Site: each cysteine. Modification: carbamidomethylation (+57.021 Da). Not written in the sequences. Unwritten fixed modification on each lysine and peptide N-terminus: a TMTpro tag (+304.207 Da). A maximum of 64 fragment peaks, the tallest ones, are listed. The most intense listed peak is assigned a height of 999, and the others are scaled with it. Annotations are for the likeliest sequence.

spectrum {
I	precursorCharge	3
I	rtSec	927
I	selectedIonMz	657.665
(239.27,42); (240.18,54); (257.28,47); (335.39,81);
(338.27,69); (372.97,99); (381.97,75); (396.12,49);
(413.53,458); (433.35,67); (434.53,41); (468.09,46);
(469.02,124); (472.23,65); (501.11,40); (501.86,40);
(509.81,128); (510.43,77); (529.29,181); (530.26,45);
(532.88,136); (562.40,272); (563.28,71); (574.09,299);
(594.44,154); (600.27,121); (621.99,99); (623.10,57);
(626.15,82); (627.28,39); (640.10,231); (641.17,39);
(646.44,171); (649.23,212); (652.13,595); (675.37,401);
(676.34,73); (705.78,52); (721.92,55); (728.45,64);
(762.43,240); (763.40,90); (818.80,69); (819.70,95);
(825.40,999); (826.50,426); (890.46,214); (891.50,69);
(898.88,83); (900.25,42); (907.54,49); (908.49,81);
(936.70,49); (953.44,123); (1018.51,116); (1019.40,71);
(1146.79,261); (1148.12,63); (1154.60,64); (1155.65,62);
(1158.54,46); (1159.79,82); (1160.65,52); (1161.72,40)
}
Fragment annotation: y3 472.23; y4 529.29; y5 600.27; y6 728.45; y7 825.40; y7^2 413.53; y8 953.44; y11^2 649.23; b1 433.35; b2 562.40; b3 675.37; b4 762.43; b5 890.46; b6 1018.51; b6^2 509.81; b7^2 574.09; b10^2 721.92; b13^2 898.88; y4 13C 530.26; b2 13C 563.28; b3 13C 676.34; b4 13C 763.40; y7 13C 826.50; b5 13C 891.50; b6 13C 1019.40
Candidates, best first: {"QELSQQQPQAGHCR": "99%"}
Explained intensity: 58%
Bonds covered: 12 of 13
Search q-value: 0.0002
From protein: E3 ubiquitin-protein ligase SMURF2 (SMURF2, Q9HAU4)
Location: 381-394
Taxon: Homo sapiens
Precursor neutral mass: 1969.973 Da
Order taken from the database: H12-C13

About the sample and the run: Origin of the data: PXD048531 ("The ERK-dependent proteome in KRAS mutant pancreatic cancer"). The analysed material came from Homo sapiens. Proteolysis: trypsin. Spectra were acquired by CID fragmentation; the instrument was Orbitrap Fusion Lumos. Fragment tolerance: 0.5 m/z.